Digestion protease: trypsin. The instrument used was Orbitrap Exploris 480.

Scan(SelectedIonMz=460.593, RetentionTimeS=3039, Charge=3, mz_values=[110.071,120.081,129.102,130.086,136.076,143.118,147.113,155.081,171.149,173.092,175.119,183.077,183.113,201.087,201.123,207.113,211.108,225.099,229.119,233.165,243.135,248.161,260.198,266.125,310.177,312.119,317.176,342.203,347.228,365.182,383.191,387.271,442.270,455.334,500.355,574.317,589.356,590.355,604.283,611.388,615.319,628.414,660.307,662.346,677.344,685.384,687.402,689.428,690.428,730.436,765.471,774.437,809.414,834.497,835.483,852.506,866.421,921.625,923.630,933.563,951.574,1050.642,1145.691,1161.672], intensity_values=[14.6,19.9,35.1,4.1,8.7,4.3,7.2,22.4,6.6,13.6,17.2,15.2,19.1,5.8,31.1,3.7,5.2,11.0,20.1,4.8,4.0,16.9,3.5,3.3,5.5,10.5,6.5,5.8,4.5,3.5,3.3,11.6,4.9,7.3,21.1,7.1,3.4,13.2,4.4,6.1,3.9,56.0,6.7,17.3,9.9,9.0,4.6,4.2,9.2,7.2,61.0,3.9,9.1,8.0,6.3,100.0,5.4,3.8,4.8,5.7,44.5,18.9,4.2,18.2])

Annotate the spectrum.
y1 = 175.119, y3 = 387.271, y4 = 500.355, y5 = 628.414, y6 = 765.471, y7 = 852.506, y8 = 951.574, y9 = 1050.642, b2 = 201.087, y5-NH3 = 611.388, y7-H2O = 834.497, y7-NH3 = 835.483, y8-H2O = 933.563, y10-H2O = 1161.672, b2-H2O = 183.077, b3-H2O = 312.119, a2 = 173.092, internal EV-CO = 201.123, internal EV-H2O = 211.108, internal SH = 225.099, internal EV = 229.119, internal HQ = 266.125, imm H = 110.071

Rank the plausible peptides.
* EAEVVSHQLLVR, probability 99%

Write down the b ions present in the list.
b2.

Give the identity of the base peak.
The peak at m/z 852.506 is assigned to y7, which represents the last 7 residues (SHQLLVR), charge 1+.

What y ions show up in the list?
y1, y3, y4, y5, y6, y7, y8 and y9.

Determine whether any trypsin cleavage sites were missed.
No site was missed.